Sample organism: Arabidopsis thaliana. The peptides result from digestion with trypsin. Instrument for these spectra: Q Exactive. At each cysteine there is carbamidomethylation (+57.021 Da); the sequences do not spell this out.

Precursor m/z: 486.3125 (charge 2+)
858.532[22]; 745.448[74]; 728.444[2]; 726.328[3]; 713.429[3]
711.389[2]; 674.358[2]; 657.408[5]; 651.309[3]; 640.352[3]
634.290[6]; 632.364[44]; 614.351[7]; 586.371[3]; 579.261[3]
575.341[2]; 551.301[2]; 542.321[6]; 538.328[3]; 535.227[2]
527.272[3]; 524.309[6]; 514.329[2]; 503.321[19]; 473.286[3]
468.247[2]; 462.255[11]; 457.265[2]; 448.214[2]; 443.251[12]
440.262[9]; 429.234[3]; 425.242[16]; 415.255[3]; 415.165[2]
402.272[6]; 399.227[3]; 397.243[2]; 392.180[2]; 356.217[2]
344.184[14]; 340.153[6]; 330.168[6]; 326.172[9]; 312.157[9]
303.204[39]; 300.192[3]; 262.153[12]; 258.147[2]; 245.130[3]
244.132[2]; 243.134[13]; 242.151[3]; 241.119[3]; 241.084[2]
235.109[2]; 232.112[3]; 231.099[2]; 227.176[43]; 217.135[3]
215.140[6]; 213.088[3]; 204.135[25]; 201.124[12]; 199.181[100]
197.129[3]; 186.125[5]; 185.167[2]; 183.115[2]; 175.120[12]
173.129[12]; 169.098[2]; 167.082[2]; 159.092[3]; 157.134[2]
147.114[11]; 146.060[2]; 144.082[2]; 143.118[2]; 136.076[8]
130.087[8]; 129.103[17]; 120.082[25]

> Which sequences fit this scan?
{"ILLETVVGK": 0.99}

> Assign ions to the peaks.
mz,ion
147.114,y1
204.135,y2
303.204,y3
402.272,y4
503.321,y5
632.364,y6
745.448,y7
858.532,y8
227.176,b2
129.103,y1-18
130.087,y1-17
186.125,y2-18
614.351,y6-18
199.181,a2
173.129,TV-28 internal
183.115,TV-18 internal
201.124,TV internal
213.088,ET-18 internal
215.140,LE-28 internal
231.099,ET internal
243.134,LE internal
300.192,TVV internal
312.157,ETV-18 internal
326.172,LET-18 internal
330.168,ETV internal
344.184,LET internal
356.217,LLE internal
429.234,ETVV internal
443.251,LETV internal
457.265,LLET internal

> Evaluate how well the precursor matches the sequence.
The deviation from the calculated m/z of 486.3104 is +4.3 ppm.

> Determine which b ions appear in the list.
b2.

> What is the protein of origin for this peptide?
Insulin-degrading enzyme-like 1, peroxisomal (PXM16, O22941), residues 600 to 608; it is shared, with other genes numbering 1.